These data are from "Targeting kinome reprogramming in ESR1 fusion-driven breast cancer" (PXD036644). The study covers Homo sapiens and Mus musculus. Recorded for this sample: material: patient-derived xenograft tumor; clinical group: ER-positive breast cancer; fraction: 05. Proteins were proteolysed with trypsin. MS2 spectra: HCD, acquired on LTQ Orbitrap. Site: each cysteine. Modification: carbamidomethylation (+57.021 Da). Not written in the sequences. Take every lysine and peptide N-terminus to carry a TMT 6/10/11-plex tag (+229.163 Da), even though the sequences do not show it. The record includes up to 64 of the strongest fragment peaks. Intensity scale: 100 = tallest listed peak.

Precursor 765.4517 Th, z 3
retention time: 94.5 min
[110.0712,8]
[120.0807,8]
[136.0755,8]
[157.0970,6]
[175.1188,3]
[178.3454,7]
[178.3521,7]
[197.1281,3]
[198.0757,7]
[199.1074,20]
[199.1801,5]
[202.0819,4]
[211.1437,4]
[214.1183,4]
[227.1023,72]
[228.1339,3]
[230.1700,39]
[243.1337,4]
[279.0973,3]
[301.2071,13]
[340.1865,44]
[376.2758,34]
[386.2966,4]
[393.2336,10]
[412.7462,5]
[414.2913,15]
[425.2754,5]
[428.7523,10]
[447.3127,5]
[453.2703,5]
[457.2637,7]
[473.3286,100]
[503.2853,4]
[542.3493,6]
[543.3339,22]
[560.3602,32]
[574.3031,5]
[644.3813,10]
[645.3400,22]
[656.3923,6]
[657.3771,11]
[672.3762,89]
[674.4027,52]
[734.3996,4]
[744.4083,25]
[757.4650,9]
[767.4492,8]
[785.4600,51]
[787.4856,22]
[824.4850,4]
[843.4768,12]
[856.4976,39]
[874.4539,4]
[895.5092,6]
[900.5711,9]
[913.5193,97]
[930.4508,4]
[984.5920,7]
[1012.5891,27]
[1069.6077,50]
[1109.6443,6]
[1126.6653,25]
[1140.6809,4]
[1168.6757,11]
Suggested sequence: AIEEIAGVGVPELINSPK (99%)
Elemental formula: C98[13C]8H178N22[15N]2O31; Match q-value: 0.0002; From protein: Fanconi anemia group D2 protein (FANCD2, Q9BXW9); Measured neutral mass: 2293.333 Da; Residues whose order the peaks leave open: P11-E12
Matched peaks:
473.33,y(2)+
913.52,b(7)+
672.38,b(4)+
227.10,int. PE
674.40,y(4)+
785.46,b(5)+
1069.61,b(9)+
340.19,int. PEL
230.17,whole tag
856.50,b(6)+
376.28,y(1)+
560.36,y(3)+
1012.59,b(8)+
1126.67,y(8)+
543.33,b(3)+
787.49,y(5)+
199.11,int. PE-CO
414.29,b(2)+
301.21,b(1)+
657.38,y(4)-NH3+
1168.68,b(10)+
644.38,a(4)+
900.57,y(6)+
757.47,a(5)+
767.45,b(5)-H2O+
984.59,a(8)+
157.10,int. GV
656.39,y(4)-H2O+
1109.64,y(8)-NH3+
895.51,b(7)-H2O+
542.35,y(3)-H2O+
453.27,int. PELI
214.12,int. GVG
243.13,int. IE
1140.68,a(10)+
202.08,int. NS
386.30,a(2)+
197.13,int. VP
228.13,int. IN